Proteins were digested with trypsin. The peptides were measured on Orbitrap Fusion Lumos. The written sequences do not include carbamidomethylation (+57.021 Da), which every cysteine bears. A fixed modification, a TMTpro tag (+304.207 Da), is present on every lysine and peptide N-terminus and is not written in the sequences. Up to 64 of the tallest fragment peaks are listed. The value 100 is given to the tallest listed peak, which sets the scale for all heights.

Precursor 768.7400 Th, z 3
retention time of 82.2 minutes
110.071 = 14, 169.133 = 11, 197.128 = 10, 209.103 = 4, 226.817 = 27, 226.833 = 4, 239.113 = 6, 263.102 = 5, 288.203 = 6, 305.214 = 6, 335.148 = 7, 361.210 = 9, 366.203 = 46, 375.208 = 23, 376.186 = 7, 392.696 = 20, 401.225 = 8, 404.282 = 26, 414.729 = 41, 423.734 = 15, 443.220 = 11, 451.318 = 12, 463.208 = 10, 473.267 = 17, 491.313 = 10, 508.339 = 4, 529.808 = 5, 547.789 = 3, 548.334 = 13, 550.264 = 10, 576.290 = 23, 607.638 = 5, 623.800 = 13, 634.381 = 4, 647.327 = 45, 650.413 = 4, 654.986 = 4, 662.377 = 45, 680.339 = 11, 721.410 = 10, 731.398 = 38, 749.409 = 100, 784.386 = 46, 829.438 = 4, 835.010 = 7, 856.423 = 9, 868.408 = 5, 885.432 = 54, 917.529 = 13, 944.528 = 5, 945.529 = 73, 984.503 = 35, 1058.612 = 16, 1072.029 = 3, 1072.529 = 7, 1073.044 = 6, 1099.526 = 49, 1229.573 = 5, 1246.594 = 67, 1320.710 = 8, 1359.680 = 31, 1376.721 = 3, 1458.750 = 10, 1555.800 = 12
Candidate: VSGNSPVIFDVTHALQCR
Probability: 0.99
Other contenders: none
Precursor error: -1.5 ppm; Bond coverage: 16 of 17; Measured neutral mass: 2303.198 Da; Order not fixed by the main ion series: C17-R18
Peaks accounted for: 335.148 [y2 +CR]; 463.208 [y3 +Q]; 576.290 [y4 +L]; 647.327 [y5 +A]; 784.386 [y6 +H]; 392.696 [y6++]; 885.432 [y7 +T]; 443.220 [y7++]; 984.503 [y8 +V]; 1099.526 [y9 +D]; 550.264 [y9++]; 1246.594 [y10 +F]; 623.800 [y10++]; 1359.680 [y11 +I]; 680.339 [y11++]; 1458.750 [y12 +V]; 1555.800 [y13 +P]; 404.282 [b1 +V]; 491.313 [b2 +S]; 548.334 [b3 +G]; 662.377 [b4 +N]; 749.409 [b5 +S]; 945.529 [b7 +PV]; 1058.612 [b8 +I]; 1320.710 [b10 +FD]; 829.438 [b13++ +VTH]; 868.408 [y7-NH3]; 1229.573 [y10-NH3]; 731.398 [b5-H2O]; 634.381 [a4]; 721.410 [a5]; 917.529 [a7]; 169.133 [internal PV-CO]; 197.128 [internal PV]; 209.103 [internal HA]; 239.113 [internal TH]; 263.102 [internal FD]; 376.186 [internal IFD]; 110.071 [imm H]; 305.214 [whole tag]